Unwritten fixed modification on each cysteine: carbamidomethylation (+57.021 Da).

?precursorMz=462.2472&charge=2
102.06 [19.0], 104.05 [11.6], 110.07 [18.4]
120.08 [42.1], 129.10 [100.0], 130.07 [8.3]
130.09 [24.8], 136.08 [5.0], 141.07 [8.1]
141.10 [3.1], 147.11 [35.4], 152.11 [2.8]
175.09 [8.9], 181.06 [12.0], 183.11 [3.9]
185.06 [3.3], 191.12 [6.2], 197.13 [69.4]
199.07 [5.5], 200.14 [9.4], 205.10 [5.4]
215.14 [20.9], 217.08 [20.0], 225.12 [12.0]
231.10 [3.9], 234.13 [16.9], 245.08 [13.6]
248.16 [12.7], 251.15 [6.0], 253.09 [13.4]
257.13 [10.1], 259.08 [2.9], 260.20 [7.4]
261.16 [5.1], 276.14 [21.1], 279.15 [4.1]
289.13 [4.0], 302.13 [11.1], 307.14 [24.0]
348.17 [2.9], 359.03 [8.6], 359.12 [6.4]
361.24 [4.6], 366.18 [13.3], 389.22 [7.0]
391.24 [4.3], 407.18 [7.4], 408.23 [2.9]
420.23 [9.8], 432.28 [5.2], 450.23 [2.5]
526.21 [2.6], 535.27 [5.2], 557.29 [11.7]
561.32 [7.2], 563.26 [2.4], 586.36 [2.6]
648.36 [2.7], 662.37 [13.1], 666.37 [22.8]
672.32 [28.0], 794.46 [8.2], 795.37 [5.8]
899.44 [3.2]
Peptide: NFTEALTK (confidence 99%)
Mods: none | Elemental formula: C41H66N10O14 | Precursor error: +4.2 ppm | Explained intensity: 36% | Bonds covered: 6 of 7 | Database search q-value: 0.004
Identified fragments: {"imm E": 102.06, "imm F": 120.08, "y1-H2O": 129.10, "y1-NH3": 130.09, "y1": 147.11, "a2": 234.13, "y2": 248.16, "internal TEA": 302.13, "y3": 361.24, "y4": 432.28, "y5": 561.32, "y6": 662.37}
Likely also present: ELDENIDHLCK (3+, m/z 462.55): y2 307.14, y3 420.23, y4 557.29, y5 672.32, y7 899.44

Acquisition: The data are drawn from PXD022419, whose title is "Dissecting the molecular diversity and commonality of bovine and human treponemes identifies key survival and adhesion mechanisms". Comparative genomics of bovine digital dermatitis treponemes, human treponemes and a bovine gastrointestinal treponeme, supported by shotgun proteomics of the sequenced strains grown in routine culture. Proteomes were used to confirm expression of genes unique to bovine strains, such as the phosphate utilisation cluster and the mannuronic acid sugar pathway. The sample: material: cell pellet. enzyme=trypsin. Instrument = Q Exactive.